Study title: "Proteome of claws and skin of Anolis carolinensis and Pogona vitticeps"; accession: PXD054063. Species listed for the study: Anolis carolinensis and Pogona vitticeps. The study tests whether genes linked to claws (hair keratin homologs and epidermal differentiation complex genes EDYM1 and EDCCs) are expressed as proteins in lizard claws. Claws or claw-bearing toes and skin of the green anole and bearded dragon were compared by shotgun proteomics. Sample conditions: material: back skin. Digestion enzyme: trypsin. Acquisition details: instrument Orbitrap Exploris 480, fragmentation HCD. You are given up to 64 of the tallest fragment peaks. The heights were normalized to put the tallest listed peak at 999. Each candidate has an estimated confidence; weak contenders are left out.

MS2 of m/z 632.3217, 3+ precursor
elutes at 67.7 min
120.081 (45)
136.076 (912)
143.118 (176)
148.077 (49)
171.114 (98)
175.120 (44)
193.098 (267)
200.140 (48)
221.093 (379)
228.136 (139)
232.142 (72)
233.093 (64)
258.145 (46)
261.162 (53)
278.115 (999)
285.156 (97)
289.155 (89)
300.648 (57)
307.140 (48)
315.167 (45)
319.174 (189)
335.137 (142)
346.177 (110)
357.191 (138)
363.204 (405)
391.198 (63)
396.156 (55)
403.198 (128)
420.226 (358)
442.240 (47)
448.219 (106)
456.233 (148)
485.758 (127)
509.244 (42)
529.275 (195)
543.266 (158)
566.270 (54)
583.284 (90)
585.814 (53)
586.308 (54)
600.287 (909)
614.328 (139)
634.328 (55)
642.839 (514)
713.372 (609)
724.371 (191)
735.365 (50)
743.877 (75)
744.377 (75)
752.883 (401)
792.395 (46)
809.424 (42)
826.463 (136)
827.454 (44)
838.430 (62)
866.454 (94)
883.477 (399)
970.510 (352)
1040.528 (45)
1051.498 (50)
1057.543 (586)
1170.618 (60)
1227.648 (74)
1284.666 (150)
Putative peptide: YGGLGYGGLSSGLLGSHSGR (99%)
Calculated monoisotopic mass: 1893.9333 Da
Mass error: +5.2 ppm
Intensity explained: 89%
Bond coverage: 18 of 19
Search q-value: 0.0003
Species: Pogona vitticeps
Precursor neutral mass: 1893.943 Da
Order taken from the database: Y1-G2
Fragment annotation: b3 = 278.115; Imm-Y = 136.076; y6 = 600.287; y7 = 713.372; y11 = 1057.543; y14++ = 642.839; a4 = 363.204; y16++ = 752.883; y9 = 883.477; b2 = 221.093; a5 = 420.226; y10 = 970.510; a2 = 193.098; y11++ = 529.275; y15++ = 724.371; y3 = 319.174; int GL-CO = 143.118; y5 = 543.266; y14 = 1284.666; y4 = 456.233; int GYGG = 335.137; int GGL = 228.136; y13++ = 614.328; y7++ = 357.191; y8 = 826.463; y10++ = 485.758; b5 = 448.219; int GL = 171.114; int GGLG = 285.156; y16-H2O++ isotope = 744.377; y16-H2O++ = 743.877; y13 = 1227.648; y2 = 232.142; b4 = 391.198; y12 = 1170.618; y6++ = 300.648; y14-NH3++ = 634.328; y12++ = 585.814; b12-H2O = 1051.498; y9++ = 442.240; int GLS = 258.145; int GGLS = 315.167; y1 = 175.120; y17++ = 809.424